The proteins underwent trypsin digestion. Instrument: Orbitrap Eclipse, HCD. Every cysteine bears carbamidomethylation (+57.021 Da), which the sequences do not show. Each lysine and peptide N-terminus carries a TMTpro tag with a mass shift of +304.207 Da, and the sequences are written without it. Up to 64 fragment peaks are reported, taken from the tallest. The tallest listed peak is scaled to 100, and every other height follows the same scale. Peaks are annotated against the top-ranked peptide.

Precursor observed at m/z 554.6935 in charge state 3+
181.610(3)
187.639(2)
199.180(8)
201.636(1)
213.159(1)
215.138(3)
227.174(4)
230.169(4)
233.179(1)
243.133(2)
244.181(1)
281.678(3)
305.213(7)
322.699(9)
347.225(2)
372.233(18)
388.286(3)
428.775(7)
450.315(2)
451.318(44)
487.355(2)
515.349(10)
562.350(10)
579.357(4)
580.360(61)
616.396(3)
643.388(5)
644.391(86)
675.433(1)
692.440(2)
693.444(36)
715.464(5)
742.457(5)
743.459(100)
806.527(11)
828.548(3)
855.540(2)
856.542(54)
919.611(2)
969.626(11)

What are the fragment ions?
int LL-CO = 199.18 | int VL = 213.16 | int LE-CO = 215.14 | int LL = 227.17 | int LE = 243.13 | y2-H2O++ = 281.68 | tag ion = 305.21 | y3++ = 347.23 | y1 = 451.32 | a2 = 487.36 | b2 = 515.35 | y2-H2O = 562.35 | y2 = 580.36 | a3 = 616.40 | b3 = 644.39 | y3-H2O = 675.43 | y3 = 693.44 | a4 = 715.46 | b4 = 743.46 | y4 = 806.53 | a5 = 828.55 | b5 = 856.54 | y5 = 919.61 | b6 = 969.63

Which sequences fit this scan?
PLEVLLLEK - high, 99%

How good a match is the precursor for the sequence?
The m/z should be 554.6948 in theory, so the error is -2.3 ppm.

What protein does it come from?
Homeobox protein cut-like 1 (CUX1, P39880), residues 380 to 388.

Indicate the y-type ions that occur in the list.
y1, y2, y3, y4 and y5.